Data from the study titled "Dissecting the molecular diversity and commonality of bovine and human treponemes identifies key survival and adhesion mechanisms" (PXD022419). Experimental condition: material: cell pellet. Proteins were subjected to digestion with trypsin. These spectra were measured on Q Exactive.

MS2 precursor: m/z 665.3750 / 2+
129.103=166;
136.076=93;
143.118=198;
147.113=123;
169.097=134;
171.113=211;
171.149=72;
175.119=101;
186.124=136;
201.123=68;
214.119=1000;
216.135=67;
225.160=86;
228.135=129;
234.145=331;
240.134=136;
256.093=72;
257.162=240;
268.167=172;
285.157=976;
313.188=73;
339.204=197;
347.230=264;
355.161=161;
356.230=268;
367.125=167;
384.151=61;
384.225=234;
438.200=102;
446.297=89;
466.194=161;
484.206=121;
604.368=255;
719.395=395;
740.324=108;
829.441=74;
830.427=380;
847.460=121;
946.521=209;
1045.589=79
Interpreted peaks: 214.119 is b3 | 285.157 is b4 | 719.395 is y7 | 830.427 is y8-NH3 | 234.145 is y2 | 356.230 is a5 | 347.230 is y3 | 604.368 is y6 | 257.162 is a4 | 384.225 is b5 | 171.113 is int. VA | 946.521 is y9 | 143.118 is int. VA-CO | 129.103 is y1-H2O | 186.124 is a3 | 228.135 is int. VQ | 147.113 is y1 | 847.460 is y8 | 446.297 is y4 | 1045.589 is y10 | 829.441 is y8-H2O | 201.123 is int. TV | 216.135 is y2-H2O
Suggested sequence: GGVAVVQN[Deamidated]GTVLSK
ID confidence: 99%
Modifications: deamidation on N8
Molecular formula: C57H100N16O20
Bonds covered: 10 of 13
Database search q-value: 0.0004
From protein: Adenine deaminase (ade, A0AA87TF08)
Precursor neutral mass: 1328.735 Da
Residues whose order the peaks leave open: G1-V3, G9-T10